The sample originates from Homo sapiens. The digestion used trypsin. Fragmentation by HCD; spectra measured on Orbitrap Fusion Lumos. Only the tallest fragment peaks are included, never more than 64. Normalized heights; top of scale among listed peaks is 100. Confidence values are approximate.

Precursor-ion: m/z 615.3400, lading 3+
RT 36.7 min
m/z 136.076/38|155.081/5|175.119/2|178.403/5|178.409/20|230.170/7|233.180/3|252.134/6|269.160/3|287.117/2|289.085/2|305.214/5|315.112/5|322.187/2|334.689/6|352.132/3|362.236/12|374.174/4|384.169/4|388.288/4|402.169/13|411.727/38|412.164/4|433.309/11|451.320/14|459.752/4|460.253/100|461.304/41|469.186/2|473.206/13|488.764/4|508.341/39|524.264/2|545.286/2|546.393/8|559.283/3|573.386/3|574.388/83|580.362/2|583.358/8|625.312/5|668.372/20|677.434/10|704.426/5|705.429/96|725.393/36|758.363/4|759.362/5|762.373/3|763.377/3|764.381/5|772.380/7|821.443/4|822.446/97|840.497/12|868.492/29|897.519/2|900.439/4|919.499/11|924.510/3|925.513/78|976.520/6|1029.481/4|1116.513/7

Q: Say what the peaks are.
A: y1 (451.320); y2 (508.341); y3 (668.372); y3^2 (334.689); y4 (725.393); y5 (822.446); y5^2 (411.727); y6 (919.499); y6^2 (460.253); y7 (976.520); y7^2 (488.764); b1 (362.236); b2 (461.304); b3 (574.388); b4 (705.429); b5 (868.492); b6 (925.513); a2 (433.309); a3 (546.393); a4 (677.434); a5 (840.497); a6 (897.519); int. GP (155.081); int. GPP (252.134); int. PGC[Carbamidomethyl] (315.112); int. MYG (352.132); int. PPGC[Carbamidomethyl] (412.164); int. PPGC[Carbamidomethyl]G (469.186); immonium Y (136.076); tag ion (305.214)

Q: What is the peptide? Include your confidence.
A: [TMTpro]-GVLMYGPPGC[Carbamidomethyl]GK[TMTpro]
Match probability: 99%
Not ruled out: none found

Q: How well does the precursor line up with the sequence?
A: We calculate m/z 615.3400, so the error is 0.0 ppm.